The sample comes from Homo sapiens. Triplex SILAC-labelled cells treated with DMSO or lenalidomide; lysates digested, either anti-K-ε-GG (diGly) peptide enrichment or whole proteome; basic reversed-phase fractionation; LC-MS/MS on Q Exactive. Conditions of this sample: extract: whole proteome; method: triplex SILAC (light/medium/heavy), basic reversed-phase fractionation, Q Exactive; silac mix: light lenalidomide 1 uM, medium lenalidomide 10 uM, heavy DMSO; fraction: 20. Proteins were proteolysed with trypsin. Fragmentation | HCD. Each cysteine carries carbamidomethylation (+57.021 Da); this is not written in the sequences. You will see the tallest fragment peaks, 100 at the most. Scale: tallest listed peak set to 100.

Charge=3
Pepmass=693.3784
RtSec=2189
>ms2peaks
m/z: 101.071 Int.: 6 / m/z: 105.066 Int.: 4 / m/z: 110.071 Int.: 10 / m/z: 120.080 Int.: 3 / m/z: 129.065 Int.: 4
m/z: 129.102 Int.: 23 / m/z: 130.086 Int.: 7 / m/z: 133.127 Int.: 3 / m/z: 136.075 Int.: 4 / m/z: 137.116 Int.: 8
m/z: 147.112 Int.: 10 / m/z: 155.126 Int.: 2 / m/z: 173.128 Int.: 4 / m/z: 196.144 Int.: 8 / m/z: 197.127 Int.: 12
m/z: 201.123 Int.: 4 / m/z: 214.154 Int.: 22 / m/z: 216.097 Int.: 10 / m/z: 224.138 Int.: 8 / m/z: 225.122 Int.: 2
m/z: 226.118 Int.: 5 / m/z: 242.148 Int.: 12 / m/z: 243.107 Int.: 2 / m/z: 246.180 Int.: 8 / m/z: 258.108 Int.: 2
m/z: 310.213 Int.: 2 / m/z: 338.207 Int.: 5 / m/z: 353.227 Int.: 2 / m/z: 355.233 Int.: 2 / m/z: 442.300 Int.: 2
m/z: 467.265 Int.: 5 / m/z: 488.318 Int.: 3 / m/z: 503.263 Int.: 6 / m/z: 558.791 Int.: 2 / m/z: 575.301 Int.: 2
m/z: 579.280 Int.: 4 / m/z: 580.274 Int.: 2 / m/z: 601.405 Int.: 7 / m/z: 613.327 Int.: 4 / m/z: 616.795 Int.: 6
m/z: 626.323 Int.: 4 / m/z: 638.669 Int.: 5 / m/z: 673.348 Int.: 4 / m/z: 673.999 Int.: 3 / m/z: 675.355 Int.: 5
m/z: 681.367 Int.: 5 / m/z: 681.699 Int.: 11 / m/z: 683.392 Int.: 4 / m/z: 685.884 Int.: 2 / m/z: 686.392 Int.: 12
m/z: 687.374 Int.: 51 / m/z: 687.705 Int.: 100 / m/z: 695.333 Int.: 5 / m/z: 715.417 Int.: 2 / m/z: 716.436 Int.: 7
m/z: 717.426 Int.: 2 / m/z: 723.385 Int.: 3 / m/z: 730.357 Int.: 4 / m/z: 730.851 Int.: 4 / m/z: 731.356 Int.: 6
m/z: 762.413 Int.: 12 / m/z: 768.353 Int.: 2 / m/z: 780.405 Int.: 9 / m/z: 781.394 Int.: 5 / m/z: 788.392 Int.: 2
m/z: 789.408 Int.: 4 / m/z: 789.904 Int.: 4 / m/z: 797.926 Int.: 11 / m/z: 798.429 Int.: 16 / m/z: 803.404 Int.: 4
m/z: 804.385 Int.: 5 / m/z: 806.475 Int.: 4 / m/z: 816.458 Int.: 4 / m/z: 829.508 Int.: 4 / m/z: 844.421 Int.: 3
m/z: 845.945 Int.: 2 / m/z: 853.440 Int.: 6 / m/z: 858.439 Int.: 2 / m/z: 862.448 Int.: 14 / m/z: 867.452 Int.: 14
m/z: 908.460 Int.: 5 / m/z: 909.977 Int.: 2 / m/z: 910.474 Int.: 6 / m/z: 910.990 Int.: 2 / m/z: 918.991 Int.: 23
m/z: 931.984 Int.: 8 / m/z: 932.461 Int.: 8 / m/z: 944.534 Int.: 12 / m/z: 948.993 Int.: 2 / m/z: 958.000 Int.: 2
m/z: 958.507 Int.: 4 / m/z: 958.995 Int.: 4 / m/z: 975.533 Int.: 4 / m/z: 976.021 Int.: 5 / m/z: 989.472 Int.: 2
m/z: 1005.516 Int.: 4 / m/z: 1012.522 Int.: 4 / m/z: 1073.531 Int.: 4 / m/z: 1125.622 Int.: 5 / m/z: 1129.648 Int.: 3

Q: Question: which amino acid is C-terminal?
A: It is lysine (K).

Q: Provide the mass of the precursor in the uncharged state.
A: The calculation (m/z − 1.00728) × 3 returns 2077.113 Da.

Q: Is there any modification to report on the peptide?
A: None to report.

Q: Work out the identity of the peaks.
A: 147.11 y1 +K, 246.18 y2 +V, 488.32 y4 +NK, 601.41 y5 +L, 716.44 y6 +D, 829.51 y7 +I, 944.53 y8 +D, 1129.65 y10 +GK, 762.41 y13++ +HEQ, 797.93 y14++ +A, 862.45 y15++ +E, 575.30 y15+++, 918.99 y16++ +I, 975.53 y17++ +L, 242.15 b2 +QL, 355.23 b3 +I, 129.10 y1-H2O, 130.09 y1-NH3, 789.41 y14-NH3++, 853.44 y15-H2O++, 909.98 y16-H2O++, 910.47 y16-NH3++, 224.14 b2-H2O, 225.12 b2-NH3, 338.21 b3-NH3, 675.36 b6-NH3, 803.40 b7-H2O, 804.39 b7-NH3, 932.46 b8-NH3, 989.47 b9-NH3, 558.79 b10-H2O++, 616.80 b11-NH3++, 673.35 b12-NH3++, 730.36 b13-H2O++, 730.85 b13-NH3++, 844.42 b15-NH3++, 908.46 b16-NH3++, 958.00 b17-NH3++, 101.07 a1, 214.15 a2, 687.37 prec-H2O+++, 687.71 prec-NH3+++, 258.11 int. EQ, 110.07 immonium H, 731.36 b13-NH3++ M+1, 789.90 y14-NH3++ M+1, 798.43 y14++ M+1, 958.51 b17-NH3++ M+1

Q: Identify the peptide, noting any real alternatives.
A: QLIEAHEQGKDIDLNKVK
ID confidence: high